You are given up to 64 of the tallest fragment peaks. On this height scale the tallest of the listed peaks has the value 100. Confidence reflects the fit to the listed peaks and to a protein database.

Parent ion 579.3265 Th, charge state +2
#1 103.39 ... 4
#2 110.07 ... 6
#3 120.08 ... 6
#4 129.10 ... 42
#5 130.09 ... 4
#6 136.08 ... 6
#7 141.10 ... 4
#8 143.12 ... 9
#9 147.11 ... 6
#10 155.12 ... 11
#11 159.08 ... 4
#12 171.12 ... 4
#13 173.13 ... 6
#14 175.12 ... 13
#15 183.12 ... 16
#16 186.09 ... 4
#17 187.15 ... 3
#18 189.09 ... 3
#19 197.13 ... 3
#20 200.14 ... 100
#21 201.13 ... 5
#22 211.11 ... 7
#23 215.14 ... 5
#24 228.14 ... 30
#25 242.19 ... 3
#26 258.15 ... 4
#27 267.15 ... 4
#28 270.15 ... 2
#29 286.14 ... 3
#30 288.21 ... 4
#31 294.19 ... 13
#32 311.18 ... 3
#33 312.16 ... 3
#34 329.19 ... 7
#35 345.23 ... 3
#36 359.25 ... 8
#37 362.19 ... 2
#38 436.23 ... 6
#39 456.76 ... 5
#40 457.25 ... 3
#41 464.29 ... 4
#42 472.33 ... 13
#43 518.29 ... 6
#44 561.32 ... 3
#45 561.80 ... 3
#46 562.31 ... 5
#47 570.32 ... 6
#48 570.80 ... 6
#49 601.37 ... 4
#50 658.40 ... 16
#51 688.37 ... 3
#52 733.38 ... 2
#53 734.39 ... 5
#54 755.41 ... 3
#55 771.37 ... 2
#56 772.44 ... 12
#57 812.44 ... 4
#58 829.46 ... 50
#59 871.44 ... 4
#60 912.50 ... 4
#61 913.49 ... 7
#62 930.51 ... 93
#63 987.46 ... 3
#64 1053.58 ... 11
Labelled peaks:
| m/z | ion |
|---|---|
| 175.12 | y1 +R |
| 288.21 | y2 +L |
| 359.25 | y3 +A |
| 472.33 | y4 +L |
| 601.37 | y5 +E |
| 658.40 | y6 +G |
| 772.44 | y7 +N |
| 829.46 | y8 +G |
| 930.51 | y9 +T |
| 228.14 | b2 +NL |
| 329.19 | b3 +T |
| 755.41 | y7-NH3 |
| 812.44 | y8-NH3 |
| 912.50 | y9-H2O |
| 913.49 | y9-NH3 |
| 456.76 | y9-H2O^2+ |
| 457.25 | y9-NH3^2+ |
| 211.11 | b2-NH3 |
| 311.18 | b3-H2O |
| 312.16 | b3-NH3 |
| 200.14 | a2 |
| 570.32 | parent-H2O^2+ |
| 159.08 | int(TG) |
| 187.15 | int(LT-CO) |
| 197.13 | int(LT-H2O) |
| 215.14 | int(LT) |
Plausible peptides:
- NLTGNGELALR (confident, 99%)
Mods: none
Formula: C48H84N16O17
Backbone bonds with an ion: 9 of 10
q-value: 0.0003
Organism: Brochothrix thermosphacta

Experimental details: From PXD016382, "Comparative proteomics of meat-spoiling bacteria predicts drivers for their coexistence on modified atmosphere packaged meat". Sample conditions: material: bacterial cells; medium: meat simulation medium; time: exponential growth phase. The peptides come from proteins digested with trypsin. The peptide ions were fragmented by HCD; the mass spectrometer was Q Exactive HF-X.